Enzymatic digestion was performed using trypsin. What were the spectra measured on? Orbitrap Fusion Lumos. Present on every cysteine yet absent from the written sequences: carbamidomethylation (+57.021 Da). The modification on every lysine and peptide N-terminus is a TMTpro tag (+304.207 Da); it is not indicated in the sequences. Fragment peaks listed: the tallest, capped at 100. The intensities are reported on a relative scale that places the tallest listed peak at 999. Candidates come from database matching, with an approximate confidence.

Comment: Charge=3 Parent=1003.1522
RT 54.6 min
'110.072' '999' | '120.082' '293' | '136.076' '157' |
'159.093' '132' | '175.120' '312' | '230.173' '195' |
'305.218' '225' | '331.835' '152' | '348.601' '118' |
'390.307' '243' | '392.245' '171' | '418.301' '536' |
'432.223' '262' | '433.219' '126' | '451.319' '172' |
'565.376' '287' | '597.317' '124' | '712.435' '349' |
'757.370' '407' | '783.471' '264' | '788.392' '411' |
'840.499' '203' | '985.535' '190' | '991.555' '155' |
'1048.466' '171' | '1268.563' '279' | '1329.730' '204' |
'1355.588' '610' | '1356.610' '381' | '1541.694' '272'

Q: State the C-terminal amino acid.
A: It is arginine (R).

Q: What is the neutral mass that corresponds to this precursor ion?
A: In daltons, 3006.435, from (m/z − 1.00728) × 3.

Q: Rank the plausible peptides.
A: IFFAGTETASHWSGYMEGAVEAGER, probability 0.99

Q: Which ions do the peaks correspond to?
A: y1 (175.120); y4 (432.223); y8 (788.392); y10 (1048.466); y12 (1268.563); y13 (1355.588); y14 (1541.694); b1 (418.301); b2 (565.376); b3 (712.435); b4 (783.471); b5 (840.499); a1 (390.307); imm. H (110.072); imm. F (120.082); imm. Y (136.076); imm. W (159.093); tag ion (305.218)